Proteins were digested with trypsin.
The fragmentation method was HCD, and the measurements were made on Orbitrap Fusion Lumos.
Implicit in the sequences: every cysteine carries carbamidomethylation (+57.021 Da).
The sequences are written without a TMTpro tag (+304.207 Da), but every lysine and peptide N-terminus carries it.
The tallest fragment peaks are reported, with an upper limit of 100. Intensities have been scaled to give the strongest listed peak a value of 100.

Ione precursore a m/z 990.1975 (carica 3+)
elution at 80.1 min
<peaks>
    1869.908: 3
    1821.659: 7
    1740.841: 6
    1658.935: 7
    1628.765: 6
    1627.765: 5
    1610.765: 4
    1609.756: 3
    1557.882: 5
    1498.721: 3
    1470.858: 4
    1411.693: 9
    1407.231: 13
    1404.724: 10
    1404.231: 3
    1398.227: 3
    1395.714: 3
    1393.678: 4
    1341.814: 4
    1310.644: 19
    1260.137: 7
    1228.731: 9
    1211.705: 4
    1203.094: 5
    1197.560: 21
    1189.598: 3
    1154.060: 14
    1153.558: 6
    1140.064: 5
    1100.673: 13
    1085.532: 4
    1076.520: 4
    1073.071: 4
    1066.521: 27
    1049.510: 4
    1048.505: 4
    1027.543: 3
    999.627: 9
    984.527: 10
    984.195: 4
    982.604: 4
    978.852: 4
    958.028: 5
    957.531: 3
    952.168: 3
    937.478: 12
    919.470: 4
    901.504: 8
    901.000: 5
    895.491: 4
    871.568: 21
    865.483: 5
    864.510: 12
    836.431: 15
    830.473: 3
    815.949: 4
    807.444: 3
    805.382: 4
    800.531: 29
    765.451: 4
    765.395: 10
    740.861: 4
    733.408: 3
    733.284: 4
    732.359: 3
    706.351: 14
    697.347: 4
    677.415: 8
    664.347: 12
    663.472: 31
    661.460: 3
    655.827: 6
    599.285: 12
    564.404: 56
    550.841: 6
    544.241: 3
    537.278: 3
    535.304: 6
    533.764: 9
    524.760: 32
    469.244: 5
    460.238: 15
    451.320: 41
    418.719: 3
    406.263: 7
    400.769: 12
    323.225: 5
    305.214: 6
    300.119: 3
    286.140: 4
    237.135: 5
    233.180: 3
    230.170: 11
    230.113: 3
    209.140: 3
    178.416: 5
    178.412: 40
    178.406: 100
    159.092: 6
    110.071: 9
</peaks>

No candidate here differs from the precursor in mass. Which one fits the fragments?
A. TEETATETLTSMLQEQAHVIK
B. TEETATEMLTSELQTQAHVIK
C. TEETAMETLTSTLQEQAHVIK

Choice B, TEETATEMLTSELQTQAHVIK. In terms of matched b and y ions, the counts are 17 for A, 29 for B and 21 for C.

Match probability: 0.99
Identified fragments:
  110.071 Imm-H
  209.140 HV-28 internal
  230.113 QT internal
  237.135 HV internal
  305.214 whole tag
  400.769 y4^2
  406.263 b1
  451.320 y1
  535.304 b2
  550.841 y7^2
  564.404 y2
  663.472 y3
  664.347 b3
  765.395 b4
  800.531 y4
  836.431 b5
  871.568 y5
  919.470 b6-18
  937.478 b6
  982.604 y6-17
  984.195 prec-18^3
  984.527 prec-17^3
  999.627 y6
  1048.505 b7-18
  1049.510 b7-18 13C
  1066.521 b7
  1100.673 y7
  1153.558 b18^2
  1154.060 b18^2 13C
  1197.560 b8
  1203.094 b19^2
  1211.705 y8-17
  1228.731 y8
  1310.644 b9
  1341.814 y9
  1393.678 b10-18
  1411.693 b10
  1470.858 y10
  1498.721 b11
  1557.882 y11
  1609.756 b12-18
  1610.765 b12-18 13C
  1627.765 b12
  1628.765 b12 13C
  1658.935 y12
  1740.841 b13